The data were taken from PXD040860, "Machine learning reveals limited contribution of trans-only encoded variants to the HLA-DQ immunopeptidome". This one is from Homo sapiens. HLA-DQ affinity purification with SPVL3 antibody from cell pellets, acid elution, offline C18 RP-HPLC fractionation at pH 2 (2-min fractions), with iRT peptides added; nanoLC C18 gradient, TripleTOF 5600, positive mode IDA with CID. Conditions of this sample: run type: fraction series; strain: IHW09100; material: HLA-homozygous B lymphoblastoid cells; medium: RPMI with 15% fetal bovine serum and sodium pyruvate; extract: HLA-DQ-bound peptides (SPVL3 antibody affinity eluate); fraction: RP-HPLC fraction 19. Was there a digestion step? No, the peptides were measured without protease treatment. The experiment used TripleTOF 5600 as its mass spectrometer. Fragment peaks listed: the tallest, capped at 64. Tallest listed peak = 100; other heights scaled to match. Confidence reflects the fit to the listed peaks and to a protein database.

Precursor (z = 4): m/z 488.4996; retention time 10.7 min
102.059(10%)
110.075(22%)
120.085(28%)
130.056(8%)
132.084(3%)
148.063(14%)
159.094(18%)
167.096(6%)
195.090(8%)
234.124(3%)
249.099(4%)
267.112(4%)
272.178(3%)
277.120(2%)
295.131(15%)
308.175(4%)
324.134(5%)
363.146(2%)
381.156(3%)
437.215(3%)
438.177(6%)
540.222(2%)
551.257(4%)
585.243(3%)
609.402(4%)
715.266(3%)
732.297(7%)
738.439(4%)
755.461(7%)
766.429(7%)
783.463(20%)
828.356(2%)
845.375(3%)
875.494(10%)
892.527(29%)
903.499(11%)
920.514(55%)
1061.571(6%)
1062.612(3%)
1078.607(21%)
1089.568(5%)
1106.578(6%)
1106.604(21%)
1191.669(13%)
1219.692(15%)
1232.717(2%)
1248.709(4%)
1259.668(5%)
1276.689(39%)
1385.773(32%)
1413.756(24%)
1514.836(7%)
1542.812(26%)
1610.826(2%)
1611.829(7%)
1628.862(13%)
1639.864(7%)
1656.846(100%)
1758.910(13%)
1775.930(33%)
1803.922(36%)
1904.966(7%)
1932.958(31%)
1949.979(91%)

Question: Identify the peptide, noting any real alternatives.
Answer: RKRNVEHWIGHENFE
Posterior probability: 99%

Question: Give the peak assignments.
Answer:
148.06 y(1)
159.09 W immonium
167.10 int(GH-CO)
195.09 int(GH)
249.10 int(EH-H2O)
267.11 int(EH)
277.12 y(2)-H2O
295.13 y(2)
308.18 int(IGH)
324.13 int(GHE)
363.15 int(HEN-H2O)
381.16 int(HEN)
437.22 int(IGHE)
438.18 int(GHEN)
715.27 y(6)-NH3
732.30 y(6)
755.46 a(6)
766.43 b(6)-NH3
783.46 b(6)
828.36 y(7)-NH3
845.38 y(7)
892.53 a(7)
903.50 b(7)-NH3
920.51 b(7)
1078.61 a(8)
1089.57 b(8)-NH3
1106.60 b(8)
1219.69 b(9)
1248.71 a(10)
1259.67 b(10)-NH3
1276.69 b(10)
1385.77 a(11)
1413.76 b(11)
1542.81 b(12)
1628.86 a(13)
1639.86 b(13)-NH3
1656.85 b(13)
1775.93 a(14)
1803.92 b(14)

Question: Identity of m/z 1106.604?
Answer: Ion: b(8). m/z: 1106.604. Corresponds to the first 8 residues (RKRNVEHW), charge 1+.